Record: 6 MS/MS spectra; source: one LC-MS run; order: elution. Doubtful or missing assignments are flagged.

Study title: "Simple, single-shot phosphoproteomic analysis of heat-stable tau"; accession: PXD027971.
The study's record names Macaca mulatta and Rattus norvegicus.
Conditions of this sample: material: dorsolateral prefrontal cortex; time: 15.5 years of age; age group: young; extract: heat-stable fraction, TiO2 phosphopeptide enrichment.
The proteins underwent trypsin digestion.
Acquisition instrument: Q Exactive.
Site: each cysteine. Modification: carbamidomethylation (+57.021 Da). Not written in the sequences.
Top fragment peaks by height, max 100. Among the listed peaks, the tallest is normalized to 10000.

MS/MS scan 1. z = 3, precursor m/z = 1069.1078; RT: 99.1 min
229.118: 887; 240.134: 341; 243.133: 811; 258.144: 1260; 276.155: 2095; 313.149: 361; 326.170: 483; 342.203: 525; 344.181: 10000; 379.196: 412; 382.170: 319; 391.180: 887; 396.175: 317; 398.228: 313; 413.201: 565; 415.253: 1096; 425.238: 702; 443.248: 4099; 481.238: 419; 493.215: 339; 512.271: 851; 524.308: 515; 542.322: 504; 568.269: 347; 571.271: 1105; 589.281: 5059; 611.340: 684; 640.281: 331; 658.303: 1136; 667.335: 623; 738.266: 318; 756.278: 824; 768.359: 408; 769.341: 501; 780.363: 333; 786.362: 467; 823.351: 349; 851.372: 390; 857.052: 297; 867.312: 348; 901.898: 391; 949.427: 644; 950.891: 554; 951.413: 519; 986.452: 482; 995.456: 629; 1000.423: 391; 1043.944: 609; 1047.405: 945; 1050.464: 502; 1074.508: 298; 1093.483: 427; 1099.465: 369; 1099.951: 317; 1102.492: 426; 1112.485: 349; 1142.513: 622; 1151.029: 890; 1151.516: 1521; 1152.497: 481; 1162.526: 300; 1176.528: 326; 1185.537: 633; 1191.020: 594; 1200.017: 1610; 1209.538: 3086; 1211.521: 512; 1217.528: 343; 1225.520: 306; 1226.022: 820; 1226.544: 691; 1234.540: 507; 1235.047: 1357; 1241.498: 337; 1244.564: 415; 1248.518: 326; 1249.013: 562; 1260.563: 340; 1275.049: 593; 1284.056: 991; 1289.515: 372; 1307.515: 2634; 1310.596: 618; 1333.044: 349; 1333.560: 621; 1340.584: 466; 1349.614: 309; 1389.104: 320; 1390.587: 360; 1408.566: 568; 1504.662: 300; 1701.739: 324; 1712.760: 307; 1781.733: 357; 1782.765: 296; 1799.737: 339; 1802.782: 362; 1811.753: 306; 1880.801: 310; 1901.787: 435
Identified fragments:
ion	m/z
int EV	229.118
int LE	243.133
y2-H2O	258.144
y2	276.155
int PSQ	313.149
b3-H2O	326.170
int LEV	342.203
b3	344.181
y3	391.180
a4	415.253
b4-H2O	425.238
b4	443.248
b5-H2O	524.308
b5	542.322
y5-H2O	571.271
y5	589.281
b6-H3PO4	611.340
y6-H3PO4	658.303
y6-H2O	738.266
y6	756.278
y7-H3PO4	786.362
y7-NH3	867.312
y8-H3PO4	949.427
y17-H3PO4(2+)	950.891
y18-H3PO4(2+)	1000.423
y19-H3PO4(2+)	1043.944
y8	1047.405
y9-H3PO4	1112.485
b22-H3PO4(2+)	1176.528
y22-H3PO4(2+)	1200.017
y10-H3PO4	1209.538
b22(2+)	1225.520
b22(2+) M+1	1226.022
y10-H2O	1289.515
y10	1307.515
y11-H3PO4	1310.596
y24-H3PO4(2+)	1333.044
y11	1408.566
y13-H3PO4	1504.662
y16-H3PO4	1799.737
Best hit: TLEVVS(ph)PSQSVTGS(ph)AGHTPYYQS(ph)PTDEK (about even); or TLEVVS(ph)PSQSVT(ph)GSAGHTPYYQS(ph)PTDEK (less likely)
Positional isomers that this scan does not fully resolve.

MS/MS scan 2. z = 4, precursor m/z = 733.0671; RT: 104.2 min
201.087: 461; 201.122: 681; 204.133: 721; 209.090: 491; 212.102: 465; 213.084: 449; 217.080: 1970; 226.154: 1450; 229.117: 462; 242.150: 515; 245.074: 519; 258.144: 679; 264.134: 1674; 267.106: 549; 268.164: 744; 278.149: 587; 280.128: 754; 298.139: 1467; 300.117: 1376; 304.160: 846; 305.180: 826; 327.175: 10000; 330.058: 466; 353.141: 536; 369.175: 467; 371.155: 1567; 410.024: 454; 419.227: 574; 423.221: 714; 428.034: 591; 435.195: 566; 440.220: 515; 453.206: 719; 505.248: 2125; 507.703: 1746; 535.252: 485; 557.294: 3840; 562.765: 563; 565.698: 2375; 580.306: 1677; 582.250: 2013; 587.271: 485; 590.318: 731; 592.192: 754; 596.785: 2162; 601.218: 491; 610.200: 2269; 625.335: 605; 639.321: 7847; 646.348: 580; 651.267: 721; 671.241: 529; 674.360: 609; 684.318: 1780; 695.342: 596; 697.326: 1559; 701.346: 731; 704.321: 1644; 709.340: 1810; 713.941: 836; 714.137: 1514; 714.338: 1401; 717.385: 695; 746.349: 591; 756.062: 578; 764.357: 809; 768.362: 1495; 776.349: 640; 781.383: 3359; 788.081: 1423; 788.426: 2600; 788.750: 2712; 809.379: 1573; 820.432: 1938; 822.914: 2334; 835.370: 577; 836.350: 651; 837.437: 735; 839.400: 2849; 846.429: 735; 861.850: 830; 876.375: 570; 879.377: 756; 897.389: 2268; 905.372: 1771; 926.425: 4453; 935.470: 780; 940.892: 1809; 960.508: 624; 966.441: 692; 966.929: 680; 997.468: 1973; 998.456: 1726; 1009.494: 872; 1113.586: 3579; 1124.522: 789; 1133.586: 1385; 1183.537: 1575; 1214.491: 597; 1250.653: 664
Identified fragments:
ion	m/z
y2	204.133
b2	217.080
b3-H2O	298.139
y3	305.180
y7(2+)	419.227
b4-H2O	435.195
b4	453.206
y9(2+)	505.248
y10(2+)	562.765
y5	580.306
b5	582.250
b6-H2O	651.267
y12(2+)	695.342
y6	709.340
b7-H2O	764.357
y7-NH3	820.432
y7	837.437
b8-H2O	879.377
b8	897.389
b9	998.456
y9	1009.494
y10	1124.522
Best hit: ESVHESIDTMS(ph)PM(ox)HKN(deam)GDKEFQTGK (highly likely)
Mods: phosphorylation on S11, oxidation on M13 and deamidation on N16
Elemental formula: C118H186N33O48PS2
Intensity explained: 20%
Order not fixed by the main ion series: E1-S2, V3-H4, S6-D8, M10-M13, H14-K15, G17-D18, F21-Q22, G24-K25

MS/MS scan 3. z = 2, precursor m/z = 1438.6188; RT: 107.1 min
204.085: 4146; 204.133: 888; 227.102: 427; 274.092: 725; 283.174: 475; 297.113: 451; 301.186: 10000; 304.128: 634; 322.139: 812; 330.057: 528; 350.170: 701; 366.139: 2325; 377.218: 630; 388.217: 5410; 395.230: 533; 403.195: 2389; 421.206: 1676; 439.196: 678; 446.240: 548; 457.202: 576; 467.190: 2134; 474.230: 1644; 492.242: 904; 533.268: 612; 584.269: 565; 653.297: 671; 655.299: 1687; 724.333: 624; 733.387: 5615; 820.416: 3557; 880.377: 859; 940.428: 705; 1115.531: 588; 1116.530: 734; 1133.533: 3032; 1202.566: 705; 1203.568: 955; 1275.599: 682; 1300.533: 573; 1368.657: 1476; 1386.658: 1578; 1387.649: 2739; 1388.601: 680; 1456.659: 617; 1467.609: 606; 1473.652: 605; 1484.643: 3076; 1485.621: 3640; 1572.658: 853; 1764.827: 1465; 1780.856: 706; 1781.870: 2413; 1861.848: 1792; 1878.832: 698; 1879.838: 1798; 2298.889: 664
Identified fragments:
ion	m/z
y2	204.133
y3-H2O	283.174
y3	301.186
b3-H2O	304.128
b3	322.139
int SYV	350.170
y4	388.217
int PPLS	395.230
int SYVA	421.206
b4-H2O	467.190
b5	584.269
b6	655.299
b7-H2O	724.333
y7	733.387
y8	820.416
y11-H2O	1115.531
y11-NH3	1116.530
y11	1133.533
y12-H3PO4	1202.566
y12-H3PO4 M+1	1203.568
y12	1300.533
y14-H3PO4	1386.658
p-H3PO4(2+)	1388.601
y14-NH3	1467.609
y14	1484.643
y18-H3PO4	1780.856
y18-H3PO4 M+1	1781.870
y18	1878.832
y18 M+1	1879.838
Best hit: AYSYVASSS(ph)PPLSPSS(ph)PSESPTFSPGK with an M+2 precursor (about even); or AYSYVAS(ph)SSPPLSPSS(ph)PSESPTFSPGK with an M+2 precursor (less likely); or AYSYVASS(ph)SPPLSPSS(ph)PSESPTFSPGK with an M+2 precursor (less likely)
Positional isomers that this scan does not fully resolve.

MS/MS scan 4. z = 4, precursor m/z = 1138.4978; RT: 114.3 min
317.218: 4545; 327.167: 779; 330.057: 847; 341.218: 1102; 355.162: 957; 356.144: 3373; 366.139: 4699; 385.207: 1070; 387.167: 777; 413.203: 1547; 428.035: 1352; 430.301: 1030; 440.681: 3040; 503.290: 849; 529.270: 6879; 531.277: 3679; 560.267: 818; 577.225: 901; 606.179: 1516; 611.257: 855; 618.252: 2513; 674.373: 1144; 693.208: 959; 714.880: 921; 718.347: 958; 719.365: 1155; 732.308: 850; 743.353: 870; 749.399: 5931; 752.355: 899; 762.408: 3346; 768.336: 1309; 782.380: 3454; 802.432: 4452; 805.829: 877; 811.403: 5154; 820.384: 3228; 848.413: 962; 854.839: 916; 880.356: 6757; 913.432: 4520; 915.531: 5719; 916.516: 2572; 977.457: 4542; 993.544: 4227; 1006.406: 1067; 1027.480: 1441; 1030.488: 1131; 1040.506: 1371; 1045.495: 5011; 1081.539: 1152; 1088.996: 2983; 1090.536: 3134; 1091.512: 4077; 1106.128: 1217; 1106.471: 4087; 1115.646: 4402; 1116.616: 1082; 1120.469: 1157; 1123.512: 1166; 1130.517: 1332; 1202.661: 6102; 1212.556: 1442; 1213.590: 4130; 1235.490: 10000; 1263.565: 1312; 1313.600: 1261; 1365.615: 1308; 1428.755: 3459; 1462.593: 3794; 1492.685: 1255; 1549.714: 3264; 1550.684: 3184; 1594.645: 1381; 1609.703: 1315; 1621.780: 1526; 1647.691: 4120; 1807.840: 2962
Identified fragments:
ion	m/z
int EPQ	355.162
int PEE	356.144
b3-H2O	387.167
int PSDL	413.203
y7(2+)	440.681
y4	529.270
y10(2+)	618.252
y12(2+)	732.308
y7-H3PO4	782.380
b7	820.384
y7	880.356
b9-H2O	1027.480
b9	1045.495
b20(2+)	1120.469
y10	1235.490
y12-H3PO4	1365.615
y14-H3PO4	1549.714
y14	1647.691
Best hit: EFQTGKEPQPS(ph)PPAQETGYSTLAQSYPSDLPEEPSS(ph)PQER with an M+1 precursor (less likely); or EFQTGKEPQPSPPAQETGYS(ph)TLAQSYPSDLPEEPSS(ph)PQER with an M+1 precursor (less likely); or EFQTGKEPQPSPPAQETGYSTLAQS(ph)YPSDLPEEPSS(ph)PQER with an M+1 precursor (less likely); or EFQTGKEPQPSPPAQET(ph)GYSTLAQSYPSDLPEEPSS(ph)PQER with an M+1 precursor (less likely)
Positional isomers that this scan does not fully resolve.

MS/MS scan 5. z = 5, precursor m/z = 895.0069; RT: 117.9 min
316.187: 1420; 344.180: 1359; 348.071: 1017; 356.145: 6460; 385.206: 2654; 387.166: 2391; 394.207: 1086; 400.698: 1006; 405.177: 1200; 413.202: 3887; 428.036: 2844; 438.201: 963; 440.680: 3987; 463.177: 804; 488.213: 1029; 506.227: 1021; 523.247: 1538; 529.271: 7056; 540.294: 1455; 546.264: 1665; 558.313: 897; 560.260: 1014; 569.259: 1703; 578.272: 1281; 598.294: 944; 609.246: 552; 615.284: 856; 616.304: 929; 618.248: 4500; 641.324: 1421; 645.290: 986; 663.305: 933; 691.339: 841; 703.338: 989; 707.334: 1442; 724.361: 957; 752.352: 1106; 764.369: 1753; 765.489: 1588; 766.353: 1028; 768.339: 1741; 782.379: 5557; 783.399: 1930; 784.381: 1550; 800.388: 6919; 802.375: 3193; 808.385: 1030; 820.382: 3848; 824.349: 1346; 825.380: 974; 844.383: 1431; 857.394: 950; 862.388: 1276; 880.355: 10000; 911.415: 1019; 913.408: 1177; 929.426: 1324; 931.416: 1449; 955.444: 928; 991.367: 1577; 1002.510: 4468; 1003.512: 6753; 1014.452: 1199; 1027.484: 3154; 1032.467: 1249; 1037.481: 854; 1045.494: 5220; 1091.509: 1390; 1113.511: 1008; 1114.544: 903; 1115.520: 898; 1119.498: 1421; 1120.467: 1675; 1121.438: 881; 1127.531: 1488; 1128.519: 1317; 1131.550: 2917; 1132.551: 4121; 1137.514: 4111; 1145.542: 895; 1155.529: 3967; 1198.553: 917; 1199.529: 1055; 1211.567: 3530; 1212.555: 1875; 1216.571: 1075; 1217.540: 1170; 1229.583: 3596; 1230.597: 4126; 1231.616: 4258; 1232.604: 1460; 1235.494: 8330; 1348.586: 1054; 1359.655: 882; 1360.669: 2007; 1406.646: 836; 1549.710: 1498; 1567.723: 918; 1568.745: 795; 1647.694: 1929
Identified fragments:
ion	m/z
int PEE	356.145
b3-H2O	387.166
int PPAQ	394.207
b3	405.177
int PSDL	413.202
y7(2+)	440.680
b4-H2O	488.213
b4	506.227
b9(2+)	523.247
y4	529.271
y10-H3PO4(2+)	569.259
y5-H3PO4	598.294
y10-H2O(2+)	609.246
b11(2+)	615.284
y10(2+)	618.248
b6	691.339
b13-H2O(2+)	703.338
y7-H3PO4	782.379
b7-H2O	802.375
b7	820.382
y14(2+)	824.349
y7	880.355
y8-H3PO4	911.415
b18(2+)	955.444
b9-H2O	1027.484
b9	1045.494
y10-H3PO4	1137.514
y21(2+)	1199.529
b11-H2O	1211.567
b11-NH3	1212.555
b11	1229.583
b11 M+1	1230.597
y10	1235.494
y11	1348.586
b13-NH3	1406.646
y14-H3PO4	1549.710
y14	1647.694
Best hit: EFQTGKEPQPSPPAQETGYSTLAQSYPSDLPEEPSS(ph)PQER with an M+1 precursor (about even); or EFQTGKEPQPSPPAQETGYSTLAQSYPSDLPEEPS(ph)SPQER with an M+1 precursor (about even)
Positional isomers that this scan does not fully resolve.

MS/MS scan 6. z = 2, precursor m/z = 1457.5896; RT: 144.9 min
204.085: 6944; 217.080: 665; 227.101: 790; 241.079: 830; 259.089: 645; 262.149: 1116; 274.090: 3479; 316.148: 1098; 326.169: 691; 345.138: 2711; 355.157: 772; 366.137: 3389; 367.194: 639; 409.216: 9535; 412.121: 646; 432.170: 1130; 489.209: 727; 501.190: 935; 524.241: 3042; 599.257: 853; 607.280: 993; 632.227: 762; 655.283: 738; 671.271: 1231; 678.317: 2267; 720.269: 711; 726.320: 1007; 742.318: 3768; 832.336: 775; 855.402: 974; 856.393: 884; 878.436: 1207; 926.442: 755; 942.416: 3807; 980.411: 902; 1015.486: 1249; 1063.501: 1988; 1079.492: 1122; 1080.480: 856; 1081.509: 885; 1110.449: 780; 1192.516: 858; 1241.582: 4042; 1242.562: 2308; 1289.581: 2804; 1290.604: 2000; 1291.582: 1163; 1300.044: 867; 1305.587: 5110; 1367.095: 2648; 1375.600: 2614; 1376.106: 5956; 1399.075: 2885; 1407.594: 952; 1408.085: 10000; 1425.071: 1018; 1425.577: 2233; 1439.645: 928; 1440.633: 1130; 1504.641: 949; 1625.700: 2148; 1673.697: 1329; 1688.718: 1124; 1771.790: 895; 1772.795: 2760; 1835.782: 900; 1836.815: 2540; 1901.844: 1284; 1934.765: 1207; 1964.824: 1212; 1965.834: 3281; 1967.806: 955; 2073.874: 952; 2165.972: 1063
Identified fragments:
ion	m/z
b2	217.080
y2	262.149
b3	345.138
y3	409.216
b4	432.170
b5-H2O	501.190
y4	524.241
y5-CH4SO	607.280
b6-H2O	632.227
y5	671.271
y6-CH4SO	678.317
y6	742.318
b8-H2O	832.336
y7	855.402
y8-CH4SO	878.436
y8	942.416
b18-H3PO4(2+)	980.411
y9-CH4SO	1015.486
y9	1079.492
y11-CH4SO	1241.582
y11	1305.587
p-H3PO4(2+)	1407.594
p-H3PO4(2+) M+1	1408.085
y15-H3PO4	1688.718
y16-H3PO4	1835.782
y17-H3PO4	1964.824
y17-H3PO4 M+1	1965.834
Best hit: SEQSSMSIEFGQES(ph)PEHSLAM(ox)DFSR with an M+2 precursor (almost certain)
Mods: phosphorylation on S14 and oxidation on M21
Elemental formula: C117H179N32O49PS2
Intensity explained: 46%
Order not fixed by the main ion series: S1-E2, S5-S14, P15-E16, S24-R25